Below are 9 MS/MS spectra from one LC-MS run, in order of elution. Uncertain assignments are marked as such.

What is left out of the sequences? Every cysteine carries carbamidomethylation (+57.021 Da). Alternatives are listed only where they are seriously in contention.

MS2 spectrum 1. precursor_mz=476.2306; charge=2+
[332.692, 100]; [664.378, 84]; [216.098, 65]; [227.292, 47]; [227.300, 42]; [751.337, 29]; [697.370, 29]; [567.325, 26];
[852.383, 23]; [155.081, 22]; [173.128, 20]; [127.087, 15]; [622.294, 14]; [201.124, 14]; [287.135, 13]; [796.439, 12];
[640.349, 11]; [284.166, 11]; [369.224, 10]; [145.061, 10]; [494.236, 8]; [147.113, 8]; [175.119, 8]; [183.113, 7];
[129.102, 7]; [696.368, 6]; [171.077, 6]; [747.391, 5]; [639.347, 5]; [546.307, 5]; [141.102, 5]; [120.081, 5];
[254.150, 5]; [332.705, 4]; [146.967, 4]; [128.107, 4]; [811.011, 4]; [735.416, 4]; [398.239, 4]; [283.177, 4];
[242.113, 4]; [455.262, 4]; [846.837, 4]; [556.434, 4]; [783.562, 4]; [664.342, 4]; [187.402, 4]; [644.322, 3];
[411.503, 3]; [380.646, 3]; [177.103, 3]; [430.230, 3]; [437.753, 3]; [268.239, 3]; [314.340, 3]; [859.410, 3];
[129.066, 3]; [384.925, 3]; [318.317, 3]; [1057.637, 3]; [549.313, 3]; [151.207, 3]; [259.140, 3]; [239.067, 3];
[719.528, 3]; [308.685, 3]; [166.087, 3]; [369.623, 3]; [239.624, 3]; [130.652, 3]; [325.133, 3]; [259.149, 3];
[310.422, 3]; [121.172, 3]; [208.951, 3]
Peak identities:
- 175.12: y1
- 494.24: y3
- 622.29: y4
- 751.34: y5
- 852.38: y6
- 201.12: b2
- 183.11: b2-H2O
- 173.13: a2
Putative peptide: VTEQEW[Trp->Kynurenin]R - uncertain

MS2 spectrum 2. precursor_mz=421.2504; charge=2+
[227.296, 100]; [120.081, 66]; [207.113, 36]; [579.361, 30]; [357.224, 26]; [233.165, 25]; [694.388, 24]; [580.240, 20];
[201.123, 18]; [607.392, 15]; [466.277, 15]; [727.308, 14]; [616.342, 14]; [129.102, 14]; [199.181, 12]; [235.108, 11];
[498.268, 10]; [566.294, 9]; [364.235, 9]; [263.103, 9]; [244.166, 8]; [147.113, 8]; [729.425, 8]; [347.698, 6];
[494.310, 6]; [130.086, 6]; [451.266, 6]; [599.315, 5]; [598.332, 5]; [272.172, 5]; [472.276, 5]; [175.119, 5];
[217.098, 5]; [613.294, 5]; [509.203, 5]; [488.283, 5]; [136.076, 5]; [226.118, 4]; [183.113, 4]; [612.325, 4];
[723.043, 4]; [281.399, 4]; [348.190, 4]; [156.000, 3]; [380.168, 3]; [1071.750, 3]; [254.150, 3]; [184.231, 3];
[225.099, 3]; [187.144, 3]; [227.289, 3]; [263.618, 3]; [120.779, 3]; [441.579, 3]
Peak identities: no assignments
Putative peptide: no confident match

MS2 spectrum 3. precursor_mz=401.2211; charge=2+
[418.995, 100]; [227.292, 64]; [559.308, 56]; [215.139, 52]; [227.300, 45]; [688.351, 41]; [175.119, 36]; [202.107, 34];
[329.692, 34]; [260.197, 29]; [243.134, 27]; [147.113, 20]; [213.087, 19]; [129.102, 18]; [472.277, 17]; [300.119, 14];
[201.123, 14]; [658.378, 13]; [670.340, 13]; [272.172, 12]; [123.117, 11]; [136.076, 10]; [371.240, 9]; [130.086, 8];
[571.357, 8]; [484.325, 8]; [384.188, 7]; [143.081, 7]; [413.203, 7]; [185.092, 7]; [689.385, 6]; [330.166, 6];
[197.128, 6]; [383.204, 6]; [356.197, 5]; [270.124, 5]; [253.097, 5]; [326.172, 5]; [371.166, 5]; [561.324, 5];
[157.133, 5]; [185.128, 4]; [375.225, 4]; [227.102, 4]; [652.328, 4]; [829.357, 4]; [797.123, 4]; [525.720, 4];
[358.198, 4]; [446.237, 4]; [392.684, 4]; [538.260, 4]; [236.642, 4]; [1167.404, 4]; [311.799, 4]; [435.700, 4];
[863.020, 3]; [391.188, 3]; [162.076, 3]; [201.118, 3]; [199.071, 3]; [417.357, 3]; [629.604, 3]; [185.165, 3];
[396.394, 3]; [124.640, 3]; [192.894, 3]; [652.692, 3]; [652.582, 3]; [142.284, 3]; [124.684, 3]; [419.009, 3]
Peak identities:
- 147.11: y1
- 260.20: y2
- 375.23: y3
- 472.28: y4
- 236.64: y4 2+
- 559.31: y5
- 688.35: y6
- 243.13: b2
- 330.17: b3
- 129.10: y1-H2O
- 130.09: y1-NH3
- 358.20: y3-NH3
- 670.34: y6-H2O
- 215.14: a2
- 300.12: internal SPD
- 326.17: internal PDI
- 413.20: internal SPDI
Putative peptide: LESPDIK - secure
Precursor error: -0.4 ppm
Taxon: Homo sapiens
Residues the ladder does not order: none

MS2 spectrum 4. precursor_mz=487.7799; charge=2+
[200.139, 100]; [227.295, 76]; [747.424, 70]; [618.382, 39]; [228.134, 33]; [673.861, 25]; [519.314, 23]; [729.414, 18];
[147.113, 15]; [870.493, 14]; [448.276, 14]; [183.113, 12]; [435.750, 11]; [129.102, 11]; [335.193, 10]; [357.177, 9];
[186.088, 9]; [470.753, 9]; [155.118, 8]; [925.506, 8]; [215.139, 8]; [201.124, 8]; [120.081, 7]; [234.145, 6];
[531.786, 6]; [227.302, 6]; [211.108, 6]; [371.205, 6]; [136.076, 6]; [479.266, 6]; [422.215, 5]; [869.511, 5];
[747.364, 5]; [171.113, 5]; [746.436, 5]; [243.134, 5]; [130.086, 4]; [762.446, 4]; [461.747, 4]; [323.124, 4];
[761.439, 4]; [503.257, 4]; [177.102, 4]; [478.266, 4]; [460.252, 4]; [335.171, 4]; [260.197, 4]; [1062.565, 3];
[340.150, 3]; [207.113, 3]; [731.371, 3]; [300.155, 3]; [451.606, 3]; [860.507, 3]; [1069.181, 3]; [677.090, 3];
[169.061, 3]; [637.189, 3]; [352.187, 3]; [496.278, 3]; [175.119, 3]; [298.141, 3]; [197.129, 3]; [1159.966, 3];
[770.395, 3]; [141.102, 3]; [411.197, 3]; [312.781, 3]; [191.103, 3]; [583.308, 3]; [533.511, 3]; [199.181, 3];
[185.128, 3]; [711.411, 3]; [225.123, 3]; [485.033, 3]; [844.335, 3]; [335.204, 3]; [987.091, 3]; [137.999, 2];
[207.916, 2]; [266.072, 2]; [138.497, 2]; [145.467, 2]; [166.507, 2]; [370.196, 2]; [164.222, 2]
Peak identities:
- 147.11: y1
- 234.15: y2
- 335.19: y3
- 448.28: y4
- 519.31: y5
- 618.38: y6
- 747.42: y7
- 860.51: y8
- 228.13: b2
- 357.18: b3
- 129.10: y1-H2O
- 130.09: y1-NH3
- 729.41: y7-H2O
- 211.11: b2-NH3
- 340.15: b3-NH3
- 200.14: a2
- 479.27: parent-NH3 2+
- 171.11: internal VA
- 185.13: internal AL
- 197.13: internal LT-H2O
- 215.14: internal LT
- 243.13: internal LQ[Deamidated]
- 300.16: internal Q[Deamidated]VA
Putative peptide: NLQ[Deamidated]VALTSK - secure
Precursor error: +0.9 ppm
Taxon: Homo sapiens
Residues the ladder does not order: none

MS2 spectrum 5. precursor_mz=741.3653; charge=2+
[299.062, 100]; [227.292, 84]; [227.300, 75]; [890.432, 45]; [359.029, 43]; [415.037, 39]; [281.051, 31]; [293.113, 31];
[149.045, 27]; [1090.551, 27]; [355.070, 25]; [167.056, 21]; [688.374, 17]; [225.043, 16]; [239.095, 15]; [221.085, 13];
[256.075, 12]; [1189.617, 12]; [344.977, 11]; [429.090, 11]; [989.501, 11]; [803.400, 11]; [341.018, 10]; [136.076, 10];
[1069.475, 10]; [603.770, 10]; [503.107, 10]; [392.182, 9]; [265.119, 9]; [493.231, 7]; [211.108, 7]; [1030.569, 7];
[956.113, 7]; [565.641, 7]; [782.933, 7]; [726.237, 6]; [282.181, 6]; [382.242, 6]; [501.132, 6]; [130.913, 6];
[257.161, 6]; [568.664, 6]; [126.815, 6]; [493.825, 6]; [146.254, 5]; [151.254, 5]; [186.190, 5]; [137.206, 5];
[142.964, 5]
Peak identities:
- 688.37: y6
- 803.40: y7
- 890.43: y8
- 989.50: y9
- 1090.55: y10
- 1189.62: y11
- 293.11: b2
- 392.18: b3
- 493.23: b4
- 265.12: a2
- 136.08: Y immonium
Putative peptide: YEVTVSN[Deamidated]QGQSLR - secure
Precursor error: +0.2 ppm
Taxon: Homo sapiens
Residues the ladder does not order: Y1-E2, Q8-R13

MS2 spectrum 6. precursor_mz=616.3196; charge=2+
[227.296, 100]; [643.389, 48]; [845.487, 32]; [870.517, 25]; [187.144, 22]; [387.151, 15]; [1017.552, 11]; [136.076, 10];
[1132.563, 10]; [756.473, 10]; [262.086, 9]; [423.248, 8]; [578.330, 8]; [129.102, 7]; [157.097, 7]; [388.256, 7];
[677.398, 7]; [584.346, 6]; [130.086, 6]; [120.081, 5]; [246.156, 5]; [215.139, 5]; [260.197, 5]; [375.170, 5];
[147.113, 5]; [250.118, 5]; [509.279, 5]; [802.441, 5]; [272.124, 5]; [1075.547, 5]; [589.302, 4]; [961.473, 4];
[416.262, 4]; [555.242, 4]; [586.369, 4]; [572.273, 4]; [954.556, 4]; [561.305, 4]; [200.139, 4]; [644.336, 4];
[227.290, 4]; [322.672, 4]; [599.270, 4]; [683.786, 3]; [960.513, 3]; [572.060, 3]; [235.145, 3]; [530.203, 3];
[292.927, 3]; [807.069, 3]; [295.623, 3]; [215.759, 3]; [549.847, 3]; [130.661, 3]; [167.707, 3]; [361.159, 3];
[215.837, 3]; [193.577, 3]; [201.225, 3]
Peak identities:
- 147.11: y1
- 260.20: y2
- 388.26: y3
- 578.33: y4
- 677.40: y5
- 845.49: y7
- 423.25: y7 2+
- 960.51: y8
- 1075.55: y9
- 1132.56: y10
- 157.10: b2
- 272.12: b3
- 387.15: b4
- 555.24: b6
- 130.09: y1-NH3
- 561.31: y4-NH3
- 129.10: a2
Putative peptide: VGDDPAVW[Trp->Kynurenin]QLK - probable
Precursor error: +0.2 ppm
Taxon: Homo sapiens
Residues the ladder does not order: P5-A6

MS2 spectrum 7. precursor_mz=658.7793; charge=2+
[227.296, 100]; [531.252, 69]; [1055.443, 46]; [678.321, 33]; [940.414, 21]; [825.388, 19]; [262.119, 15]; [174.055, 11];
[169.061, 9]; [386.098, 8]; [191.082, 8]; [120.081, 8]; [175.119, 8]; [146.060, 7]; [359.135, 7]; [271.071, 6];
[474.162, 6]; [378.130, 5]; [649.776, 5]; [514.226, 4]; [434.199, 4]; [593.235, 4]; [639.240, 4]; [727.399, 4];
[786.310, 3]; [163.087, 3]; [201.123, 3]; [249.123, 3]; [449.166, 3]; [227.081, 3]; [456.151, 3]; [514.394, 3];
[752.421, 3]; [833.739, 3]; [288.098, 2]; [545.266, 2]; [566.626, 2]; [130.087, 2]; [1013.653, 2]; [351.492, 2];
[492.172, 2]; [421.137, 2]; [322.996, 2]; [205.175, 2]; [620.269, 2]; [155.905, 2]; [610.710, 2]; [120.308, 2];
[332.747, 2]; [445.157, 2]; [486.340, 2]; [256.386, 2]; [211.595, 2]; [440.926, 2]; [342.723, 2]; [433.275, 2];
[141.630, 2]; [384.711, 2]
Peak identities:
- 175.12: y1
- 434.20: y4
- 531.25: y5
- 678.32: y6
- 825.39: y7
- 940.41: y8
- 1055.44: y9
- 262.12: b2
- 492.17: b4
- 639.24: b5
- 786.31: b6
- 514.23: y5-NH3
- 359.14: b3-H2O
- 474.16: b4-H2O
- 649.78: parent-H2O 2+
- 378.13: internal DDF
- 421.14: internal W[Trp->Kynurenin]DD
- 120.08: F immonium
Putative peptide: AW[Trp->Kynurenin]DDFFPGSDR - probable
Precursor error: -2.2 ppm
Taxon: Homo sapiens
Residues the ladder does not order: A1-W2, G8-D10

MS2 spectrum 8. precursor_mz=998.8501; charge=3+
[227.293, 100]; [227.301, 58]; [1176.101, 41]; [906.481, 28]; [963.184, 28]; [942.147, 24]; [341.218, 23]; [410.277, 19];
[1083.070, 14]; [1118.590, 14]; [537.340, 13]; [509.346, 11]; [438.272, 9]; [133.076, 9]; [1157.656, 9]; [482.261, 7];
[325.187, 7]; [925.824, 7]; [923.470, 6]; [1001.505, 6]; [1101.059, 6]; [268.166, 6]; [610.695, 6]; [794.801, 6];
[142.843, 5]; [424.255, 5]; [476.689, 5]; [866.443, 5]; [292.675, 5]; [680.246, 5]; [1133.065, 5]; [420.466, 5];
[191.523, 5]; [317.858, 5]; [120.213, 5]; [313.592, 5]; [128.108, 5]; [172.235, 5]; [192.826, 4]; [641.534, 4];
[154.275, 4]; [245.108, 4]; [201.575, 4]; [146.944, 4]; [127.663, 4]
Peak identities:
- 341.22: y3
- 1157.66: y10
- 1001.51: y17 2+
- 1101.06: y19 2+
- 942.15: y26 3+
- 268.17: b3
- 325.19: b4
- 438.27: b5
- 537.34: b6
- 410.28: a5
- 509.35: a6
Putative peptide: LGPGLVDAAQARP[Oxidation]SDNCVFSVELQLPPK - outside chance

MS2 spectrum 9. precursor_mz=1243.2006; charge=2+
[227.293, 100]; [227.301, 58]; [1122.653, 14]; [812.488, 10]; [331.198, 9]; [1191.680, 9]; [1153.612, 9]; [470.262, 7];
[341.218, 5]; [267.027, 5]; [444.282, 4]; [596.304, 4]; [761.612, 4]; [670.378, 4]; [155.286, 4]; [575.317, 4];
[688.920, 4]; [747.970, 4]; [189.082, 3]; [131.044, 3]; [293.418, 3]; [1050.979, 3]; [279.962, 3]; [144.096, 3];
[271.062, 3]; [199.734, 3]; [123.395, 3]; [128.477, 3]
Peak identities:
- 331.20: y3
- 444.28: y4
- 812.49: y8
- 1122.65: y11
- 341.22: b3
- 470.26: b4
- 670.38: b6
- 1153.61: b11
Putative peptide: NLLEISGPETVPLPNVPSIALPSK - probable
Precursor error: +1.1 ppm
Taxon: Homo sapiens
Residues the ladder does not order: N1-L3, I5-S6, G7-V11, P12-L13, P14-V16, P17-A20, P22-K24

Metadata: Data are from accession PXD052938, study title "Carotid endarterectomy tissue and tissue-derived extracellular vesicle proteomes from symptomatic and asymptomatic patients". The sample originates from Homo sapiens. Carotid endarterectomy specimens from symptomatic and asymptomatic patients were dissected into the maximally diseased plaque zone and adjacent marginal zones. Extracellular vesicles were isolated from each region and profiled by label-free proteomics alongside a subset of intact tissues. The aim is to see how the plaque vesicle proteome differs by symptom status and tissue region. Proteolysis: trypsin. Run on Orbitrap Exploris 480, fragmented with HCD.